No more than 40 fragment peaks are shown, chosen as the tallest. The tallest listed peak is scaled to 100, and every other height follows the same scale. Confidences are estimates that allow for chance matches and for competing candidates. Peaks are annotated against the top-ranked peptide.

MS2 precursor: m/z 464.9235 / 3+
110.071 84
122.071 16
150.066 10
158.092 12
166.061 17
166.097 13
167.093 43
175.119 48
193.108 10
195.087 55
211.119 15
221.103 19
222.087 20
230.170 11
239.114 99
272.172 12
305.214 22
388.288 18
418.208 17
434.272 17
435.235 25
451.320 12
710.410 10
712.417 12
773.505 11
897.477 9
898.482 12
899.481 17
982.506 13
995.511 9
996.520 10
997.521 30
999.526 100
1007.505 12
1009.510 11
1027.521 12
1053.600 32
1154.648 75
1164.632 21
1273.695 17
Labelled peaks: y1 451.32; y4^2 434.27; y6 1053.60; y7 1154.65; b2 239.11; y8-18 1273.70; b2-18 221.10; a2 211.12; imm(H) 110.07; whole tag 305.21
Possible peptides:
1) THTGERPYK[TMTpro] (98%)
Theoretical neutral mass: 1391.7482 Da | Intensity explained: 39% | Backbone bonds with an ion: 4 of 8 | Measured neutral mass: 1391.749 Da | Residues whose order the peaks leave open: T1-H2, G4-E5, R6-Y8

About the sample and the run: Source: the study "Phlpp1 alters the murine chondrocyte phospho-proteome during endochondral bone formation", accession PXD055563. Taxon: Mus musculus. Sample details: material: chondrocytes; extract: total protein (unenriched); fraction: 06. The digest was prepared with trypsin. Instrument = Orbitrap Fusion Lumos.